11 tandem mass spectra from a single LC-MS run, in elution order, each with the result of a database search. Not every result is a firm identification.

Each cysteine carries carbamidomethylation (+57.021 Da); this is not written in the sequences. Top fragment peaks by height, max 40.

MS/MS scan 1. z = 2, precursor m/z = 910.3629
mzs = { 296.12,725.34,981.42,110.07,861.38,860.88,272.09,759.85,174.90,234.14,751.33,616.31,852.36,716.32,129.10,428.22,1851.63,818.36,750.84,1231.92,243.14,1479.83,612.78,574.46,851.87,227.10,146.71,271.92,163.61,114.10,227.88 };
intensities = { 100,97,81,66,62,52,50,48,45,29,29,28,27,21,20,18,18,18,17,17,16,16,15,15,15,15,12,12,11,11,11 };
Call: SDS[Phospho]PENKYSDSTGHSK selected as M+1 (fairly high, 90%)
Fragment assignments: 234.14: y2 | 428.22: y4 | 616.31: y6 | 818.36: y8 | 981.42: y9 | 725.34: y13++ | 129.10: y1-H2O | 716.32: y13-H2O++ | 759.85: y14-H3PO4++ | 272.09: b3-H3PO4 | 860.88: precursor-H3PO4++ | 227.10: internal PE | 243.14: internal NK | 110.07: imm H

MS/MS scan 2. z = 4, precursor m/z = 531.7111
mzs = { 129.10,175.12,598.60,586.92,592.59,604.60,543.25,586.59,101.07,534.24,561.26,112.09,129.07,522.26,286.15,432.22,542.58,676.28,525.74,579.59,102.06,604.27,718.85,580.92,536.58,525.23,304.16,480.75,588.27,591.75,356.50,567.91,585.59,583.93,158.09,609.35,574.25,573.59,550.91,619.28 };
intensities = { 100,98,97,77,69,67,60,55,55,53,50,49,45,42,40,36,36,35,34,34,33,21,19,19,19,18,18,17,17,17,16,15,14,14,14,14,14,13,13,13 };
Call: KT[Phospho]KY[Phospho]T[Phospho]ILDNMDEQER (medium, 80%)
Fragment assignments: 175.12: y1 | 304.16: y2 | 432.22: y3 | 561.26: y4 | 676.28: y5 | 158.09: y1-NH3 | 286.15: y2-H2O | 543.25: y4-H2O | 101.07: imm Q | 102.06: imm E | 112.09: imm R-NH3

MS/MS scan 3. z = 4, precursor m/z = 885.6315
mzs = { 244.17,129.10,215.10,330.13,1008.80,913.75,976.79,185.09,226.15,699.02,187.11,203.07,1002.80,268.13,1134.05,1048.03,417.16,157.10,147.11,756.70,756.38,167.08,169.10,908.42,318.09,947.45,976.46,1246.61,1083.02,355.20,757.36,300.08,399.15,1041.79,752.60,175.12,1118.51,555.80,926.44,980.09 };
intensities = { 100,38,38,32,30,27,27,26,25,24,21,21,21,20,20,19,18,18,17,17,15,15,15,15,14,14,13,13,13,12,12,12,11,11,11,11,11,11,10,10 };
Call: VDDSPSTS[Phospho]GGSSDGDQRESVQQEPEREQVQPK selected as M+1 (very low, 20%); alternatively VDDSPSTSGGS[Phospho]SDGDQRESVQQEPEREQVQPK selected as M+1 (very low, 20%); alternatively VDDSPSTSGGSS[Phospho]DGDQRESVQQEPEREQVQPK selected as M+1 (very low, 15%); alternatively VDDSPS[Phospho]TSGGSSDGDQRESVQQEPEREQVQPK selected as M+1 (very low, 15%)
Localization is not certain.
Fragment assignments, taking the likeliest candidate: 147.11: y1 | 244.17: y2 | 555.80: y9++ | 1048.03: y17++ | 699.02: y17+++ | 1134.05: y19++ | 756.38: y19+++ | 980.09: y26+++ | 215.10: b2 | 330.13: b3 | 417.16: b4 | 129.10: y1-H2O | 226.15: y2-H2O | 355.20: y3-NH3 | 399.15: b4-H2O | 187.11: a2 | 157.10: internal SP-CO | 167.08: internal SP-H2O | 185.09: internal SP | 203.07: internal DS | 300.08: internal DDS-H2O | 318.09: internal DDS

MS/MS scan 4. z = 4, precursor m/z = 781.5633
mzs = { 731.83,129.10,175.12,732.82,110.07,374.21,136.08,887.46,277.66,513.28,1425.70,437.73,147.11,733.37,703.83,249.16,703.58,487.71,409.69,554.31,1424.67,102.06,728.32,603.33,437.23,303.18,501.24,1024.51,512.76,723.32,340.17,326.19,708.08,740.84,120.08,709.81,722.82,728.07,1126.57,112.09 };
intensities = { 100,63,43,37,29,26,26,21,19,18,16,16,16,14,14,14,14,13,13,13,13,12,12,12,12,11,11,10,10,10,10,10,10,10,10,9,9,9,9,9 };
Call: RRATS[Phospho]PS[Phospho]SSVS[Phospho]GDFDDGHHSVSTPGPSR (very low, 25%); alternatively RRATS[Phospho]PS[Phospho]S[Phospho]SVSGDFDDGHHSVSTPGPSR (very low, 20%); alternatively RRATS[Phospho]PS[Phospho]SS[Phospho]VSGDFDDGHHSVSTPGPSR (very low, 20%)
Localization is not certain.
Fragment assignments, taking the likeliest candidate: 175.12: y1 | 513.28: y5 | 887.46: y9 | 1024.51: y10 | 512.76: y10++ | 554.31: b5-H3PO4 | 277.66: b5-H3PO4++ | 326.19: b6-H3PO4++ | 409.69: b7-H3PO4++ | 110.07: imm H | 112.09: imm R-NH3 | 120.08: imm F

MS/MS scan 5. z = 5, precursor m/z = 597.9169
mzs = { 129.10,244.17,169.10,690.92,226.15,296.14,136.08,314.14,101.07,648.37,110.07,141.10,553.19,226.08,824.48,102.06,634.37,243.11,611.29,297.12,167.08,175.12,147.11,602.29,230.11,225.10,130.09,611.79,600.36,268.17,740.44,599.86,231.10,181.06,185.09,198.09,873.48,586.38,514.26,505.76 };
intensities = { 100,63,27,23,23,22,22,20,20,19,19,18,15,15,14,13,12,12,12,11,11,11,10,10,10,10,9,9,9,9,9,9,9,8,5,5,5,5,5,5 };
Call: QNAPPKGTDTQTPAVLS[Phospho]PSKTQATLKPK selected as M+1 (fairly high, 85%)
Fragment assignments: 147.11: y1 | 244.17: y2 | 586.38: y5 | 599.86: y11++ | 873.48: y16++ | 243.11: b2 | 314.14: b3 | 505.76: b10++ | 129.10: y1-H2O | 130.09: y1-NH3 | 226.15: y2-H2O | 634.37: y12-H3PO4++ | 690.92: y13-H3PO4++ | 740.44: y14-H3PO4++ | 824.48: y16-H3PO4++ | 225.10: b2-H2O | 226.08: b2-NH3 | 296.14: b3-H2O | 297.12: b3-NH3 | 611.29: b12-H2O++ | 611.79: b12-NH3++ | 101.07: a1 | 141.10: internal AP-CO | 167.08: internal PS-H2O | 169.10: internal AP | 185.09: internal PS | 230.11: internal TQ | 268.17: internal PAV | 600.36: y11++ isotope

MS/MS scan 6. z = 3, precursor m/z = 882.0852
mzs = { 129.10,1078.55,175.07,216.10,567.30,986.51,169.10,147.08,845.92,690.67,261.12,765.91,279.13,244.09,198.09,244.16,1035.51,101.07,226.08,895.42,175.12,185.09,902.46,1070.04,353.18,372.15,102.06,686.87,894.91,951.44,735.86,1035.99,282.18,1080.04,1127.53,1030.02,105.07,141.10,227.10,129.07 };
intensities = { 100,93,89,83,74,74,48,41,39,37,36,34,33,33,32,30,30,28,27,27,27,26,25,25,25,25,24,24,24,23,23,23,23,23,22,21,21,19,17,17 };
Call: SSSQPSPAICSAPATLTPRS[Phospho]PHASR selected as M+1 (low, 60%); alternatively SSSQPSPAICSAPATLT[Phospho]PRSPHASR selected as M+1 (very low, 20%); alternatively SSSQPSPAICSAPAT[Phospho]LTPRSPHASR selected as M+1 (very low, 5%)
Localization is not certain.
Fragment assignments, taking the likeliest candidate: 175.12: y1 | 567.30: y5 | 735.86: y13++ | 894.91: y16++ | 951.44: y17++ | 1035.51: y19++ | 1127.53: y21++ | 175.07: b2 | 686.87: y13-H3PO4++ | 765.91: y15-H3PO4++ | 845.92: y16-H3PO4++ | 902.46: y17-H3PO4++ | 986.51: y19-H3PO4++ | 1030.02: y20-H3PO4++ | 1078.55: y21-H3PO4++ | 244.09: b3-H2O | 372.15: b4-H2O | 147.08: a2 | 141.10: internal PA-CO | 169.10: internal PA | 185.09: internal PS | 198.09: internal SQ-H2O | 216.10: internal SQ | 282.18: internal PAI | 353.18: internal PSPA | 101.07: imm Q

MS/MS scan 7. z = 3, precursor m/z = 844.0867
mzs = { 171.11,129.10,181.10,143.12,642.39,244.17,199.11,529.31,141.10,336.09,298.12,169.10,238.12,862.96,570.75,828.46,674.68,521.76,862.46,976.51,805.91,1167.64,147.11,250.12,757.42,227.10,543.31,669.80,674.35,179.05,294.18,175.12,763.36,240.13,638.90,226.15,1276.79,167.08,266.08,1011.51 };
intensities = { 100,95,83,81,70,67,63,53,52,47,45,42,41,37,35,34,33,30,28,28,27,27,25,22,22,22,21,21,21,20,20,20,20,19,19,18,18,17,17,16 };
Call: GIAPAS[Phospho]PMLGNASNPNKADIPERK selected as M+2 (fairly high, 90%)
Fragment assignments: 147.11: y1 | 529.31: y4 | 642.39: y5 | 757.42: y6 | 828.46: y7 | 1167.64: y10 | 805.91: y15++ | 862.46: y16++ | 976.51: y18++ | 171.11: b2 | 129.10: y1-H2O | 143.12: a2 | 240.13: internal APA | 336.09: internal PAS[Phospho] | 862.96: y16++ isotope

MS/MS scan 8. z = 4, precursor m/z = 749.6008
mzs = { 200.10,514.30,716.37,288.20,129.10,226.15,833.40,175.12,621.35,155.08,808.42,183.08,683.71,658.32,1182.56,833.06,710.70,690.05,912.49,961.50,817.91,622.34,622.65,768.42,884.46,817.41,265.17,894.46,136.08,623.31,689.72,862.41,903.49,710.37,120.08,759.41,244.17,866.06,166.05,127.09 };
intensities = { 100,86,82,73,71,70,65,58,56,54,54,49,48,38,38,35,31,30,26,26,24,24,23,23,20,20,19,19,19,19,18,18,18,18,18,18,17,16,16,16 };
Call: AQLS[Phospho]PGIYDDTSARRTPVSYQNTMSR selected as M+1 (very low, 30%); alternatively AQLSPGIY[Phospho]DDTSARRTPVSYQNTMSR selected as M+1 (very low, 10%); alternatively AQLSPGIYDDTSARRT[Phospho]PVSYQNTMSR selected as M+1 (very low, 5%); alternatively AQLSPGIYDDTS[Phospho]ARRTPVSYQNTMSR selected as M+1 (very low, 5%)
Localization is not certain.
Fragment assignments, taking the likeliest candidate: 175.12: y1 | 1182.56: y10 | 200.10: b2 | 183.08: b2-NH3 | 136.08: imm Y

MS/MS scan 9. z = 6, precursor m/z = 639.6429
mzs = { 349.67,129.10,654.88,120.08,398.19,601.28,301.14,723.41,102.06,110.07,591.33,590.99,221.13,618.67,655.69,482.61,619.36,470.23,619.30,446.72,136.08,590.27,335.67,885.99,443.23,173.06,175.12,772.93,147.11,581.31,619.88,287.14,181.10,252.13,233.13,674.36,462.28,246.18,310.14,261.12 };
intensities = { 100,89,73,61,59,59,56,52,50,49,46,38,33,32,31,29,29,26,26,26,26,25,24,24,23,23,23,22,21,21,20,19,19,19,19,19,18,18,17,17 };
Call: MSREPPPPYVT[Phospho]PATFET[Phospho]PEVHAGTGVVGNKPRPR selected as M+1 (low, 50%); alternatively MSREPPPPYVT[Phospho]PAT[Phospho]FETPEVHAGTGVVGNKPRPR selected as M+1 (very low, 15%); alternatively MSREPPPPY[Phospho]VT[Phospho]PATFETPEVHAGTGVVGNKPRPR selected as M+1 (very low, 10%)
Localization is not certain.
Fragment assignments, taking the likeliest candidate: 175.12: y1 | 462.28: y8++ | 619.36: y12++ | 654.88: y13++ | 723.41: y14++ | 482.61: y14+++ | 772.93: y15++ | 885.99: y17++ | 590.99: y17+++ | 601.28: b5 | 301.14: b5++ | 349.67: b6++ | 398.19: b7++ | 446.72: b8++ | 619.30: b11-H3PO4++ | 233.13: internal PY-CO | 261.12: internal PY | 470.23: internal SREP | 102.06: imm E | 110.07: imm H | 120.08: imm F | 136.08: imm Y | 591.33: y17+++ isotope

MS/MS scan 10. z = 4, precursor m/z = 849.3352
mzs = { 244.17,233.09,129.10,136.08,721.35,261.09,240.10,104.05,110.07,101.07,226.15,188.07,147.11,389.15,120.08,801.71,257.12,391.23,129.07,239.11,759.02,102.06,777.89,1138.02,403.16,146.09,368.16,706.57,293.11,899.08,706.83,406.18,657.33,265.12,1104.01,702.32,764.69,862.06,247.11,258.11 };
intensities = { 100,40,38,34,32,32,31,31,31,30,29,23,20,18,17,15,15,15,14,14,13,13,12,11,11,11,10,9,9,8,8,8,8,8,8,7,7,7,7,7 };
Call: MEQQYES[Phospho]S[Phospho]S[Phospho]DGTEKLPEREEICHFPK (very low, 15%); alternatively MEQQY[Phospho]ESS[Phospho]S[Phospho]DGTEKLPEREEICHFPK (very low, 10%); alternatively MEQQY[Phospho]ES[Phospho]SS[Phospho]DGTEKLPEREEICHFPK (very low, 10%); alternatively MEQQY[Phospho]ES[Phospho]S[Phospho]SDGTEKLPEREEICHFPK (very low, 10%)
Localization is not certain.
Fragment assignments, taking the likeliest candidate: 147.11: y1 | 244.17: y2 | 391.23: y3 | 721.35: y11++ | 777.89: y12++ | 657.33: y16+++ | 261.09: b2 | 389.15: b3 | 129.10: y1-H2O | 226.15: y2-H2O | 233.09: a2 | 240.10: internal EQ-H2O | 257.12: internal QQ | 258.11: internal EQ | 265.12: internal YE-CO | 293.11: internal YE | 101.07: imm Q | 102.06: imm E | 104.05: imm M | 110.07: imm H | 120.08: imm F | 136.08: imm Y

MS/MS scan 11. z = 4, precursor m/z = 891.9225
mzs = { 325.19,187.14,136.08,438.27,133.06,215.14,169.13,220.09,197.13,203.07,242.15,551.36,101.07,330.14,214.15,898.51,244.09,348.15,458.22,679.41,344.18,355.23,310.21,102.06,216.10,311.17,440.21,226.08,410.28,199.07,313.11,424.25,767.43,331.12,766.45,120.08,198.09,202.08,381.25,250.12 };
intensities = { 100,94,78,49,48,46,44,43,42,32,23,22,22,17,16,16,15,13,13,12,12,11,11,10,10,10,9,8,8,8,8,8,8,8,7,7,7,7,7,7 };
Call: TLENPVLAS[Phospho]PPKEDEDGASEENYVPVQLLQSN selected as M+2 (medium, 80%); alternatively TLENPVLASPPKEDEDGAS[Phospho]EENYVPVQLLQSN selected as M+2 (very low, 5%)
Localization is not certain.
Fragment assignments, taking the likeliest candidate: 133.06: y1 | 220.09: y2 | 348.15: y3 | 898.51: y8 | 215.14: b2 | 344.18: b3 | 458.22: b4 | 767.43: b7 | 202.08: y2-H2O | 203.07: y2-NH3 | 330.14: y3-H2O | 331.12: y3-NH3 | 197.13: b2-H2O | 440.21: b4-H2O | 187.14: a2 | 198.09: internal QS-H2O | 214.15: internal QL-CO | 216.10: internal QS | 226.08: internal EN-H2O | 242.15: internal QL | 244.09: internal EN | 310.21: internal PVL | 311.17: internal NPV | 325.19: internal PVQ | 355.23: internal QLL | 381.25: internal PVLA | 424.25: internal NPVL | 438.27: internal PVQL | 551.36: internal PVQLL | 679.41: internal PVQLLQ | 101.07: imm Q | 102.06: imm E | 136.08: imm Y

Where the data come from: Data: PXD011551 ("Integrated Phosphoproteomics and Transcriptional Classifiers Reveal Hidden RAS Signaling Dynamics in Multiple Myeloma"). Sample organism: Homo sapiens. Phosphoproteomics of human multiple myeloma cell lines to study RAS-related signaling. Here two lines, MM.1S and AMO-1, are profiled in three biological replicates each, label-free. Recorded for this sample: health: multiple myeloma; strain: AMO-1; extract: phosphopeptide enrichment (Fe3+-IMAC). Cleavage enzyme: trypsin. Note that the data were acquired on Q Exactive Plus with HCD fragmentation.